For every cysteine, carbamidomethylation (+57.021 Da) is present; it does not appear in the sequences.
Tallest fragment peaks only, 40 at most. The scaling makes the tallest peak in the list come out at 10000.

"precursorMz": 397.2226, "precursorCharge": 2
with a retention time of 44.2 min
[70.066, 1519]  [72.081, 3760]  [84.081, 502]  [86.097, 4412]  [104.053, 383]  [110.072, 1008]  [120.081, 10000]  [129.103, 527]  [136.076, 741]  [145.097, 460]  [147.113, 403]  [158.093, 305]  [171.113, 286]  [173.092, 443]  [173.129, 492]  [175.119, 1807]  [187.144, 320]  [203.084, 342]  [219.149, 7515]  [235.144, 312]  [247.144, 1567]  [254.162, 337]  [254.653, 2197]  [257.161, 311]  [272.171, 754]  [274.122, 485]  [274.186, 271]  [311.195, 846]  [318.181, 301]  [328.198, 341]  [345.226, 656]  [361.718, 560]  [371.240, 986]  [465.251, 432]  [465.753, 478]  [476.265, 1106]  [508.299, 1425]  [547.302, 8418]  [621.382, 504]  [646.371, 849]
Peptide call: FVAMAVR (prob. 99%)
Modified residues: none
Bonds covered: 6 of 6
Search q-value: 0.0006
Measured neutral mass: 792.431 Da
Residues the ladder does not order: none
Fragment ions: 72.081 (imm. V); 104.053 (imm. M); 120.081 (imm. F); 158.093 (y1-NH3); 171.113 (internal-VA); 175.119 (y1); 203.084 (internal-AM); 219.149 (a2); 247.144 (b2); 257.161 (y2-NH3); 274.122 (internal-AMA); 274.186 (y2); 318.181 (b3); 328.198 (y3-NH3); 345.226 (y3); 476.265 (y4); 547.302 (y5); 646.371 (y6)

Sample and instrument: Organism(s): Methylocystis hydrogenophila. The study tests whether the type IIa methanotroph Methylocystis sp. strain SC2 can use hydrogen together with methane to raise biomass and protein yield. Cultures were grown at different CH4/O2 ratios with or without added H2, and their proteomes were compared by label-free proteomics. Experimental condition: strain: SC2; material: cells. Digestion enzyme: trypsin. The mass spectrometer was Q Exactive.